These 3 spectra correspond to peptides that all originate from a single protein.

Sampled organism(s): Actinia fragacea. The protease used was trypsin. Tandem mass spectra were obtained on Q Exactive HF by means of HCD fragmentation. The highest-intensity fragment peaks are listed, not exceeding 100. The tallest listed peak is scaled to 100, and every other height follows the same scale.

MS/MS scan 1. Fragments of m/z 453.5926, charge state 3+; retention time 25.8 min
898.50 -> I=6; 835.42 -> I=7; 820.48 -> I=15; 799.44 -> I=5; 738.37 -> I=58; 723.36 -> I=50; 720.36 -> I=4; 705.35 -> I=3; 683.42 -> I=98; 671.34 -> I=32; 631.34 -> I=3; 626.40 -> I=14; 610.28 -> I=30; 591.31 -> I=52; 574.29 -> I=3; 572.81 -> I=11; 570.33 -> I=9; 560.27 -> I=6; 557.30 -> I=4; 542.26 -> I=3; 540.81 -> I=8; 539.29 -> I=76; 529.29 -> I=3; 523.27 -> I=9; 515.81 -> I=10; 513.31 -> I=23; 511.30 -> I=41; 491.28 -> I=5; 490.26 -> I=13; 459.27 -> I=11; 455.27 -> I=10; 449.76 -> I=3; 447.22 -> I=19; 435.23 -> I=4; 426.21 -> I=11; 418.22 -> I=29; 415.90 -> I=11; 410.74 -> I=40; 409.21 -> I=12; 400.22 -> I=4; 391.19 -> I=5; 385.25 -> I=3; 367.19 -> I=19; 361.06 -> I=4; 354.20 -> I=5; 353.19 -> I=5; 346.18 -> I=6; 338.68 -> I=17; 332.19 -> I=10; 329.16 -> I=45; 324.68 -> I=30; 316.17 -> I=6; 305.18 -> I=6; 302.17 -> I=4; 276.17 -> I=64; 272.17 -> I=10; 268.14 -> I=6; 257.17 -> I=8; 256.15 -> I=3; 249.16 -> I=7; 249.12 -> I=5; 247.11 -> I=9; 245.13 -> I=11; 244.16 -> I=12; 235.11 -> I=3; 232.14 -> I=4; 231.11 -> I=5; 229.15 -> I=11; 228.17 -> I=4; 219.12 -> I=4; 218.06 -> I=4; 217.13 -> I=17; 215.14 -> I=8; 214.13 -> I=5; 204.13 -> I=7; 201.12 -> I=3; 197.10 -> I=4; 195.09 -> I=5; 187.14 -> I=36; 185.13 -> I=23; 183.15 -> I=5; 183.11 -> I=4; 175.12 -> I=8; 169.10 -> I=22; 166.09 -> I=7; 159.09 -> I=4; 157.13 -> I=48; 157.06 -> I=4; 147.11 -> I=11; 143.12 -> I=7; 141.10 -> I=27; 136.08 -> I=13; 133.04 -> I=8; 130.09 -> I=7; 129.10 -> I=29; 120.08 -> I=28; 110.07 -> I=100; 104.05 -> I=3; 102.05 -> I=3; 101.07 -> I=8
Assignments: Q immonium at 101.07; H immonium at 110.07; b(2)-NH3 at 197.10; b(2) at 214.13; y(2) at 229.15; b(3) at 329.16; b(6)^2 at 338.68; b(7)^2 at 367.19; y(3) at 385.25; y(7)^2 at 410.74; b(4) at 426.21; int GIQR at 455.27; a(5) at 511.30; y(4) at 513.31; y(9)^2 at 515.81; b(5) at 539.29; b(10)-NH3^2 at 557.30; y(5) at 626.40; y(6) at 683.42; y(7) at 820.48
Putative peptide: GRDPLHGIQRPL [99%]

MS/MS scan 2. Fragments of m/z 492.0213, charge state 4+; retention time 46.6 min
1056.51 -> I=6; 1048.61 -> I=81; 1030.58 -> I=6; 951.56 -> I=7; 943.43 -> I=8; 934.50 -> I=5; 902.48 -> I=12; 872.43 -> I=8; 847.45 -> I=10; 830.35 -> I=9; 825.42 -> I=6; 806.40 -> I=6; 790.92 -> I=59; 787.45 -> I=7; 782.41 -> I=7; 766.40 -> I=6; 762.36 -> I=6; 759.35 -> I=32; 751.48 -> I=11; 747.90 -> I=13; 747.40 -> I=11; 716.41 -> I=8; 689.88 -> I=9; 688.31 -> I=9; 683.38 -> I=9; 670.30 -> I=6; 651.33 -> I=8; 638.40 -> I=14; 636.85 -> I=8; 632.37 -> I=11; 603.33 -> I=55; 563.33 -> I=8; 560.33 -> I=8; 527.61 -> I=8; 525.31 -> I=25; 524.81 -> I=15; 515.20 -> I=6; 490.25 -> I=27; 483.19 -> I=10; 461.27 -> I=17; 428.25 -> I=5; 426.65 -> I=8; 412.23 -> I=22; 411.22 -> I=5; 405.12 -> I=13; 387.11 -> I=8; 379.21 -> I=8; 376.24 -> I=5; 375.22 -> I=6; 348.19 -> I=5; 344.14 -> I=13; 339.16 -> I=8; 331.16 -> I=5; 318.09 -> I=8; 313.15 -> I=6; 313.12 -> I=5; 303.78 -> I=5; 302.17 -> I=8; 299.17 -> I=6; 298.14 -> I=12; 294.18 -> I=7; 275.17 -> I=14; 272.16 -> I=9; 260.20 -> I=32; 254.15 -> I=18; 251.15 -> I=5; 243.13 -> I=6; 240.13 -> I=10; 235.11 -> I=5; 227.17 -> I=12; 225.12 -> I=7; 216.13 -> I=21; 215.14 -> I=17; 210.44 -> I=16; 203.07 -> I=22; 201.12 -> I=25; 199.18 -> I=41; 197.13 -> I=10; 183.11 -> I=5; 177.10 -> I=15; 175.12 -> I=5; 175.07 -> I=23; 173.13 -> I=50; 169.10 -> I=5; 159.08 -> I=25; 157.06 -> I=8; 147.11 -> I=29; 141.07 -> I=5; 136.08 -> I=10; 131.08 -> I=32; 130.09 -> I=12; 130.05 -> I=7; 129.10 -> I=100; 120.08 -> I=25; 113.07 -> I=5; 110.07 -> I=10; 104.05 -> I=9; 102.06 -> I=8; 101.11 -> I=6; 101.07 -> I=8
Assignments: K immonium at 101.11; E immonium at 102.06; H immonium at 110.07; y(1)-H2O at 129.10; y(1)-NH3 at 130.09; a(2) at 131.08; b(2)-H2O at 141.07; y(1) at 147.11; b(2) at 159.08; y(2)-NH3 at 201.12; b(3)-H2O at 254.15; b(3) at 272.16; y(3) at 275.17; y(8)^3 at 294.18; int PAE at 298.14; int DSK-H2O at 313.15; int SDD at 318.09; int DSK at 331.16; y(7)^2 at 376.24; int LHGA at 379.21; int SDDS at 405.12; int PAEL at 411.22; y(4) at 412.23; y(10)^2 at 524.81; y(5) at 525.31; y(15)^3 at 527.61; y(12)^2 at 632.37; y(6) at 638.40; y(13)^2 at 689.88; y(14)^2 at 747.40; y(14)^2+i at 747.90; y(7) at 751.48; y(15)-NH3^2 at 782.41; y(15)^2 at 790.92; y(16)^2 at 847.45; y(9) at 951.56; y(10) at 1048.61
Putative peptide: ASIISDDSKPAELLLHGAK [99%]

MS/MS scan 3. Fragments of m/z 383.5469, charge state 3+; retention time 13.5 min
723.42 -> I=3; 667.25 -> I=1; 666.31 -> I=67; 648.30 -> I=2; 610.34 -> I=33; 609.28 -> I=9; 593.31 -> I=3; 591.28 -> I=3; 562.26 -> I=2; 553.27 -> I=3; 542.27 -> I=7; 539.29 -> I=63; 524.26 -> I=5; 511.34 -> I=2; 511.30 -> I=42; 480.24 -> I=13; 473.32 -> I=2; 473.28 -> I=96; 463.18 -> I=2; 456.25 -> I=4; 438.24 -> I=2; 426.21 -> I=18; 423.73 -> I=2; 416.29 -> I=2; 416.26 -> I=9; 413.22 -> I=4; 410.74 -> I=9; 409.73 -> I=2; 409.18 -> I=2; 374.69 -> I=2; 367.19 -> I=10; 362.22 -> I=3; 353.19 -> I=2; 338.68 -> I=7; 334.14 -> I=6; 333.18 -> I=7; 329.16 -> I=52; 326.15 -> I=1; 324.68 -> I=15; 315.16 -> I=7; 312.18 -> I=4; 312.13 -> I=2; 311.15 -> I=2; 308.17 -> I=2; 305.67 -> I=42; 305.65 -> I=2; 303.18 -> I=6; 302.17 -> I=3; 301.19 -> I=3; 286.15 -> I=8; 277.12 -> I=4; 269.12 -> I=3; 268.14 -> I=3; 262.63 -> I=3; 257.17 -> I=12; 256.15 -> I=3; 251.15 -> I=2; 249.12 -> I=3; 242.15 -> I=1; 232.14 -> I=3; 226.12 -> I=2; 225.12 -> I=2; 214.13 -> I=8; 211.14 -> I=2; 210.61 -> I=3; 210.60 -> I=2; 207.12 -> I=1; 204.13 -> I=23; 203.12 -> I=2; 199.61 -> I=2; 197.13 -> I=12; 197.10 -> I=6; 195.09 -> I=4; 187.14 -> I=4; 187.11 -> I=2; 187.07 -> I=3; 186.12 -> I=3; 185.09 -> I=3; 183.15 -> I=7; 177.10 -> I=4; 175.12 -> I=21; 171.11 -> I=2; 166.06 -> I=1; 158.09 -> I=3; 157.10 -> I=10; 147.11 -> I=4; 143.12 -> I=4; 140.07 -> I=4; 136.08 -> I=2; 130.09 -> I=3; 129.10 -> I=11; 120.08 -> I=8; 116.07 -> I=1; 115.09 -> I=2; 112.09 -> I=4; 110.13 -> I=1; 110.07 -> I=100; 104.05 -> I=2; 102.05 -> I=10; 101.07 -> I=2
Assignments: Q immonium at 101.07; H immonium at 110.07; R-NH3 immonium at 112.09; int GI-CO at 143.12; y(1)-NH3 at 158.09; int GI at 171.11; y(1) at 175.12; int PL-CO at 183.15; int HG at 195.09; b(2)-NH3 at 197.10; int PL at 211.14; b(2) at 214.13; int IQ at 242.15; int LH at 251.15; y(2)-NH3 at 286.15; y(2) at 303.18; y(5)^2 at 305.67; int LHG at 308.17; b(3)-H2O at 311.15; b(3)-NH3 at 312.13; b(3) at 329.16; b(6)^2 at 338.68; y(6)^2 at 362.22; b(7)^2 at 367.19; b(4)-NH3 at 409.18; y(7)^2 at 410.74; y(3) at 416.26; b(8)^2 at 423.73; b(4) at 426.21; y(4)-NH3 at 456.25; y(4) at 473.28; a(5) at 511.30; b(5) at 539.29; y(5)-NH3 at 593.31; y(5) at 610.34; y(6) at 723.42
Putative peptide: GRDPLHGIQR [99%]

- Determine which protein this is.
  Uncharacterized protein LOC116296656 (LOC116296656, A0A6P8I6C6, Actinia tenebrosa).

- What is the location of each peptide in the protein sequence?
  ASIISDDSKPAELLLHGAK (63-81), GRDPLHGIQR (82-91), GRDPLHGIQRPL (82-93).

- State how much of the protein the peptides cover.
  Residues covered: 31; residues in the protein: 115; coverage: 27%.